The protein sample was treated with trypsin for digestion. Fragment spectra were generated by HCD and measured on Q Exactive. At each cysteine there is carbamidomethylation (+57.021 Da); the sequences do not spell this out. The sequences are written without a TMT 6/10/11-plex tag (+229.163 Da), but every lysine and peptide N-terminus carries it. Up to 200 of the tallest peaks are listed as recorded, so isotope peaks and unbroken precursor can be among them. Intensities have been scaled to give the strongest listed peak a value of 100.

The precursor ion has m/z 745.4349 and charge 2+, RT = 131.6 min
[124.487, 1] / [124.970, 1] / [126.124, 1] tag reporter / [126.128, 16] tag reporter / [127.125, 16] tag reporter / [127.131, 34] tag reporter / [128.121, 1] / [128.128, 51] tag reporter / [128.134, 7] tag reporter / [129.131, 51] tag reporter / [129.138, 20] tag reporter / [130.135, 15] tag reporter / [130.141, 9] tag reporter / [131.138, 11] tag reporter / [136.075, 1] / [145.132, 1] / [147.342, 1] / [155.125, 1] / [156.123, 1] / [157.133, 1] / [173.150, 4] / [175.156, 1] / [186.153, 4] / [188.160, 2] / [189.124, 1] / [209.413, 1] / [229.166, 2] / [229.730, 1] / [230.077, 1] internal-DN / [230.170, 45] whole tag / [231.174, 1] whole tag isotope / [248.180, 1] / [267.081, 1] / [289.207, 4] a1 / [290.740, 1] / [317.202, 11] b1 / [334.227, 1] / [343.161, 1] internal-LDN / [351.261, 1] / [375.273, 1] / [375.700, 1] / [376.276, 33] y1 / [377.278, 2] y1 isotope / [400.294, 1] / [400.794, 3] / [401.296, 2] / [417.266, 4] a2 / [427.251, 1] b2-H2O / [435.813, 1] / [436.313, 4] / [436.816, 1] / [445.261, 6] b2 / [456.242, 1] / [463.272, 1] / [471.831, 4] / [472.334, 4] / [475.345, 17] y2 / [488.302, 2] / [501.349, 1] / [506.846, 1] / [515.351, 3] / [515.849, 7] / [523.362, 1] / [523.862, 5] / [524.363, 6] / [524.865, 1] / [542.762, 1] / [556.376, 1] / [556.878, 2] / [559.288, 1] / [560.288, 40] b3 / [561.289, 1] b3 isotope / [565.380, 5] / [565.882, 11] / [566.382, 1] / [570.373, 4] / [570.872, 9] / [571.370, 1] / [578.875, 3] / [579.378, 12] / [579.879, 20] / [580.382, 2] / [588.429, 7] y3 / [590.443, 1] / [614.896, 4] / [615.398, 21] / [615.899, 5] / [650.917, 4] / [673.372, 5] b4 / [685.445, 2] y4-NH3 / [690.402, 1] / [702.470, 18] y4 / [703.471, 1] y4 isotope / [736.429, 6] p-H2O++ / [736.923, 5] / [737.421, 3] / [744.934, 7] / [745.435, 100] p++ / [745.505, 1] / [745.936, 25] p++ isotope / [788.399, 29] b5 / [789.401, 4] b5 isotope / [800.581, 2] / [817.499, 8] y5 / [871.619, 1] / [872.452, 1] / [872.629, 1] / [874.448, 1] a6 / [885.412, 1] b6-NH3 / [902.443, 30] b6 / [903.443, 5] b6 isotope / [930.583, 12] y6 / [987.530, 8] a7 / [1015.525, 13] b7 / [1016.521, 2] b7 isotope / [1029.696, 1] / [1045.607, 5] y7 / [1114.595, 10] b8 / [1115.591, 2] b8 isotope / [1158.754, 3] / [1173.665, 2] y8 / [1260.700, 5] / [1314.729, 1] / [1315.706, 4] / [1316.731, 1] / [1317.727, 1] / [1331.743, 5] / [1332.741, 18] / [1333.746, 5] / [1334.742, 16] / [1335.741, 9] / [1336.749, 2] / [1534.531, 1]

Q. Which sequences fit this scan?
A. SQDLDNIVK, probability 99%

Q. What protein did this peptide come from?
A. Sciellin (SCEL, O95171), residues 232 to 240.

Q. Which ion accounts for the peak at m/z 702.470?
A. The ion at m/z 702.470 is y4, corresponding to the last 4 residues (NIVK), charge 1+.

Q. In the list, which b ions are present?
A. b1, b2, b3, b4, b5, b6, b7 and b8.